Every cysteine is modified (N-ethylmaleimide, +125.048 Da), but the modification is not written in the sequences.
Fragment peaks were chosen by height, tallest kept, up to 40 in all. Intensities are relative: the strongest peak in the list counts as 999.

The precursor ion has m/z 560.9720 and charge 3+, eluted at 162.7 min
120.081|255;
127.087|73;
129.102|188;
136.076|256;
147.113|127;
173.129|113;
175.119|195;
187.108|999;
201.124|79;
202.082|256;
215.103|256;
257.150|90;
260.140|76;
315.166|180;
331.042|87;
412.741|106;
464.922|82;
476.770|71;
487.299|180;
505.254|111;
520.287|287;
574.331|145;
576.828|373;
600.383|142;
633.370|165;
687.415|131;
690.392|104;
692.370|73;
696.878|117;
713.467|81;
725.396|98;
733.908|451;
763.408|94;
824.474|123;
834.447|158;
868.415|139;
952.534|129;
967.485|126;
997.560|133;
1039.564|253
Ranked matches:
#1 DVSNLLSGAHLTINAR | 99%
Calculated mass: 1679.8955 Da
Precursor mass error: -0.8 ppm
Source protein: Drebrin-like protein (Abp1, Q9VU84)
Species: Drosophila melanogaster
Measured neutral mass: 1679.894 Da
Stretches of unproven order: D1-V2, G8-A9, T12-A15
Fragment ions: 173.129 (internal LS-CO), 175.119 (y1), 187.108 (a2), 201.124 (internal LS), 202.082 (internal SN), 215.103 (b2), 315.166 (internal SNL), 412.741 (y7²⁺), 476.770 (y9²⁺), 520.287 (y10²⁺), 574.331 (y5), 576.828 (y11²⁺), 633.370 (y12²⁺), 687.415 (y6), 690.392 (y13²⁺), 725.396 (y14-NH3²⁺), 733.908 (y14²⁺), 824.474 (y7), 952.534 (y9), 1039.564 (y10)

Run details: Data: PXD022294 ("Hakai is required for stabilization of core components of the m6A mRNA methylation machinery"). Material from Drosophila melanogaster was analysed. Protease for the digest: trypsin. Spectra were acquired by HCD fragmentation; the instrument was Q Exactive Plus.